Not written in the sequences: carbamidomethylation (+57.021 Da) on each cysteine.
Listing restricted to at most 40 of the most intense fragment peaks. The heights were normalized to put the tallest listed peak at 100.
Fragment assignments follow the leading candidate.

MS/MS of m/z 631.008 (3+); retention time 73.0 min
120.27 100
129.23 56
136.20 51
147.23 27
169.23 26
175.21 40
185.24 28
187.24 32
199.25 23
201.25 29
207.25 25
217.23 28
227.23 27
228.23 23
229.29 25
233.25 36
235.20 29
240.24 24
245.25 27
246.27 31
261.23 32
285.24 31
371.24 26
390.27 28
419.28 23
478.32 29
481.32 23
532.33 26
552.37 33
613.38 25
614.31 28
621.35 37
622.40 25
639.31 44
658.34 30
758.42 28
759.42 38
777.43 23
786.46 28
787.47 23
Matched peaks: 147.23 y1 +K | 246.27 y2 +V | 777.43 y6 | 285.24 b2 +RQ | 481.32 b4 +PV | 552.37 b5 +A | 639.31 b6 +S | 786.46 b7 +F | 614.31 b11^2+ | 229.29 y2-17 | 532.33 y4-17 | 621.35 b6-18 | 129.23 a1 or y1-18 | 120.27 F immonium
First choice: RQPVASFEQALDW[Trp->Kynurenin]LVK
Estimated probability: 85%
Competing matches: none of these, 15%
Measured neutral mass: 1890.002 Da; Stretches of unproven order: R1-Q2, P3-V4, E8-A10, D12-L14

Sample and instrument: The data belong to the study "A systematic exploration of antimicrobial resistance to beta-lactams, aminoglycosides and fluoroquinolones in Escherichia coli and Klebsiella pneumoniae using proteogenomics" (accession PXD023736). Material from Escherichia coli was analysed. Overnight Mueller-Hinton II broth cultures pelleted; lysis in deoxycholate buffer with heat and sonication, reduction, alkylation, acetone precipitation, trypsin digestion; nano-LC C18 90-min gradient, Orbitrap Fusion Lumos DDA, HCD with ion trap MS/MS. Recorded for this sample: material: cell pellet; medium: Mueller-Hinton II broth; time: overnight culture. The peptides result from digestion with trypsin. The measurements used Orbitrap Fusion Lumos as the mass spectrometer and HCD for fragmentation. The fragment scans are low resolution (about ±0.5 m/z).